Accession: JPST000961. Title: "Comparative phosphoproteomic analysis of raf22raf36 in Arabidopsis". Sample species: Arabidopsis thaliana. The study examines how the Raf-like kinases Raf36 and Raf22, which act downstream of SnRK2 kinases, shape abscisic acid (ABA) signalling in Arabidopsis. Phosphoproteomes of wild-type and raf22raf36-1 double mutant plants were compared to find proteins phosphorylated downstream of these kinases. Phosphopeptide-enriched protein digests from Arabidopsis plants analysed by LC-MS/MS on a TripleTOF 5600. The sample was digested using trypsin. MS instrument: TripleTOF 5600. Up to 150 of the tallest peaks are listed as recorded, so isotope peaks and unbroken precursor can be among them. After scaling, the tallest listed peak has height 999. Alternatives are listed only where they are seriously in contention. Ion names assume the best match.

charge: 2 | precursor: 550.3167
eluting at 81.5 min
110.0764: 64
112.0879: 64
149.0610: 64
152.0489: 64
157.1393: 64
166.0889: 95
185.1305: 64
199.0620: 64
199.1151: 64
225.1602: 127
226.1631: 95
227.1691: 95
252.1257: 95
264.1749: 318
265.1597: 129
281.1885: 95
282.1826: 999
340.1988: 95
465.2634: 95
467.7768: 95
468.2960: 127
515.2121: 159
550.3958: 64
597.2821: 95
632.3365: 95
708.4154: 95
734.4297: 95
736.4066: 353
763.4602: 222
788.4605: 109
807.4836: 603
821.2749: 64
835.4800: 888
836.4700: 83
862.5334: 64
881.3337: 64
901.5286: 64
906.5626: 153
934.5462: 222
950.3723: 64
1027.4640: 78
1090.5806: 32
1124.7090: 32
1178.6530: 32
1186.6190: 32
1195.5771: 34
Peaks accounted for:
y1 +F: 166.0889
y2 +V: 265.1597
y7: 632.3365
y9 +LR: 901.5286
b4: 468.2960
b7(2+) +PGG: 340.1988
b8 +G: 736.4066
b9 +V: 835.4800
b10 +V: 934.5462
b10(2+): 467.7768
a8: 708.4154
a9: 807.4836
immonium R-NH3: 112.0879
Top candidate: TPLRPGGGVVF (high, 99%)
Theoretical neutral mass: 1098.6186 Da | Explained intensity: 43% | Bonds covered: 6 of 10 | Termini: one end was not made by the enzyme